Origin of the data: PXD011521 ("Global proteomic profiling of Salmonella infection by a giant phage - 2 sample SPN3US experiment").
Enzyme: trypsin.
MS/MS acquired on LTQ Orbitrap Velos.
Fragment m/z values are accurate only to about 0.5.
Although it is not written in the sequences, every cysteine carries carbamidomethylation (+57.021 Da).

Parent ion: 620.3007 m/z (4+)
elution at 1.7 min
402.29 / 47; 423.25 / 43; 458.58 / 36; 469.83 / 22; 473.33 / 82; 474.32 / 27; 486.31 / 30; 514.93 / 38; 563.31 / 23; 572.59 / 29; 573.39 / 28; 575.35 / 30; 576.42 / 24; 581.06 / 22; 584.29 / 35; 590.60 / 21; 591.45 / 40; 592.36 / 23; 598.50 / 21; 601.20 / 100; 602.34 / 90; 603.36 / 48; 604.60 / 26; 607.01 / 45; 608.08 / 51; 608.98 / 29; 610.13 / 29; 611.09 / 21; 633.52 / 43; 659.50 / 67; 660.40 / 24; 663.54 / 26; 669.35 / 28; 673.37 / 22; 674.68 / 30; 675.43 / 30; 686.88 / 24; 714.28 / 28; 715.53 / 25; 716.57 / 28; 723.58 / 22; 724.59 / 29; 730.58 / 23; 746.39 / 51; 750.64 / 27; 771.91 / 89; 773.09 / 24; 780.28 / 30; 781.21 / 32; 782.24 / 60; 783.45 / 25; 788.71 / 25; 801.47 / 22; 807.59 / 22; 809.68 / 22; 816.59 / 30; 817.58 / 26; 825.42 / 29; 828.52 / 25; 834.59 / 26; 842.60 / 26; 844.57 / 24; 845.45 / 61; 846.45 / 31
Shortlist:
- YPETAALVADW(ox)TDEQIWALNR 45%
- YPETAALVADWTDEQIW(ox)ALNR 25%
- another sequence or form 30%
These differ only in where the modification sits.
Measured neutral mass: 2477.174 Da
Ions assigned, taking the likeliest candidate: 402.29 is y3; 473.33 is y4; 659.50 is y5; 724.59 is y11++; 782.24 is y12++; 746.39 is b7; 845.45 is b8; 474.32 is y4 iso1; 660.40 is y5 iso1; 846.45 is b8 iso1